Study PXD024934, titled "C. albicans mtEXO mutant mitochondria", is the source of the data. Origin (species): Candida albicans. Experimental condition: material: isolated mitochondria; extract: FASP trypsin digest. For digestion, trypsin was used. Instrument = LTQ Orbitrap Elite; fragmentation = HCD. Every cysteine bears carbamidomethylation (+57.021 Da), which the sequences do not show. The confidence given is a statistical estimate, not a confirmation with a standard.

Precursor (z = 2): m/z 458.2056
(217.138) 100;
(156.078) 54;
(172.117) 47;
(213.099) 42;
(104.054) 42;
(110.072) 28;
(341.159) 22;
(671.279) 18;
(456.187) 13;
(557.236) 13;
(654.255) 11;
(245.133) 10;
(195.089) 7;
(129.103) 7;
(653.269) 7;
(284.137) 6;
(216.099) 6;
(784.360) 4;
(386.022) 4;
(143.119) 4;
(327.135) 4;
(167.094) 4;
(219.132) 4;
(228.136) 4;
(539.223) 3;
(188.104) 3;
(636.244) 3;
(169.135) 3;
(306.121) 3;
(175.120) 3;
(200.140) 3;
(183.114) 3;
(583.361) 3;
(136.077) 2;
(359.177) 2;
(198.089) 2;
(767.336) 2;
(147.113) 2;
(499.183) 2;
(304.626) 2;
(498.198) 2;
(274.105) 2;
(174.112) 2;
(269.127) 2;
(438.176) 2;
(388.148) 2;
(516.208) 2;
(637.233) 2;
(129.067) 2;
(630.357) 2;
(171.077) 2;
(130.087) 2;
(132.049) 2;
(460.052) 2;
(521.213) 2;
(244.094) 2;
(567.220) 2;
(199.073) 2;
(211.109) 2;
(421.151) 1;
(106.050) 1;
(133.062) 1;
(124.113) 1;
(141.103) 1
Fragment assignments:
- y(1) +H, 156.078
- y(2) +G, 213.099
- y(3) +A, 284.137
- y(4) +G, 341.159
- y(5) +D, 456.187
- y(6) +T, 557.236
- y(7) +N, 671.279
- y(8) +L, 784.360
- b(2) +ML, 245.133
- b(3) +N, 359.177
- y(2)-H2O, 195.089
- y(5)-H2O, 438.176
- y(6)-H2O, 539.223
- y(7)-H2O, 653.269
- y(7)-NH3, 654.255
- y(7)-H2O 2+, 327.135
- y(8)-NH3, 767.336
- a(2), 217.138
- internal-GA, 129.067
- internal-NT-CO, 188.104
- internal-NT-H2O, 198.089
- internal-LN-CO, 200.140
- internal-NT, 216.099
- internal-LN, 228.136
- internal-DGA, 244.094
- internal-TDG, 274.105
- internal-NTDG, 388.148
- imm. M, 104.054
- imm. H, 110.072
Candidate sequences:
  MLNTDGAGH - almost certain
Monoisotopic mass: 914.3916 Da
Explained intensity: 77%
Bond coverage: 8 of 8
Order not fixed by the main ion series: none